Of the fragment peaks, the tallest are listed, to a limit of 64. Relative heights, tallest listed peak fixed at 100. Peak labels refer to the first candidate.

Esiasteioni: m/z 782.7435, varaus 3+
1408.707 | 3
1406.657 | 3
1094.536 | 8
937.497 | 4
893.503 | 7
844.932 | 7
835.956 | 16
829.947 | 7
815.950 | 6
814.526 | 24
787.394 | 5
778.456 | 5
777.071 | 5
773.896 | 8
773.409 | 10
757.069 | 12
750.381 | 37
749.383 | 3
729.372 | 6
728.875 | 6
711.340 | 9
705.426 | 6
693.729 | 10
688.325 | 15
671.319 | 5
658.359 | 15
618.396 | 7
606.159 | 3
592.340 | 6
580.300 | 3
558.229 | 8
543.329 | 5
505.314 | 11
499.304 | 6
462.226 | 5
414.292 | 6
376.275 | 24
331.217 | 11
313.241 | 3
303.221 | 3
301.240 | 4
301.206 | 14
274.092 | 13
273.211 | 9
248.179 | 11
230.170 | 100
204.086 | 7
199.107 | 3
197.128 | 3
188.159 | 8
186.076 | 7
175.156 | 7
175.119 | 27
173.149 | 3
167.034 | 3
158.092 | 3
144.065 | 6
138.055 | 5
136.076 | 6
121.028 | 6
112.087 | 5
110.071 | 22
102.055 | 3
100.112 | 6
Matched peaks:
mz,ion
102.055,imm E
112.087,imm R-NH3
158.092,y1-NH3
175.119,y1
230.170,intact tag
273.211,a1
301.206,b1
414.292,b2
462.226,y4
543.329,b3
658.359,b4
688.325,y6
773.409,b10²⁺
777.071,parent-NH3³⁺
787.394,b5
829.947,b11²⁺
844.932,y13²⁺
Candidates, best first:
1. [TMT6plex]-AIEDEGSEQK[TMT6plex]IPEATN[Deamidated]R	0.98
PTMs: a TMT 6/10/11-plex tag on the N-terminus, a TMT 6/10/11-plex tag on K10 and deamidation on N16
Matched intensity: 39%
Bond coverage: 9 of 16
Organism: Felis catus
Measured neutral mass: 2345.209 Da
Residues the ladder does not order: G6-K10, P12-E13, A14-N16

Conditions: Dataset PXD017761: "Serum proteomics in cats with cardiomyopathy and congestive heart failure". The biological source of the sample is Felis catus. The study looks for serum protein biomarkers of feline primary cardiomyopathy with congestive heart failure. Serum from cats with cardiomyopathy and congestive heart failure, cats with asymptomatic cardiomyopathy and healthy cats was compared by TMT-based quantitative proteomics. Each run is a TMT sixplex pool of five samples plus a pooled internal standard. Sample details: material: serum. Proteolysis: trypsin. Spectrometer: Q Exactive.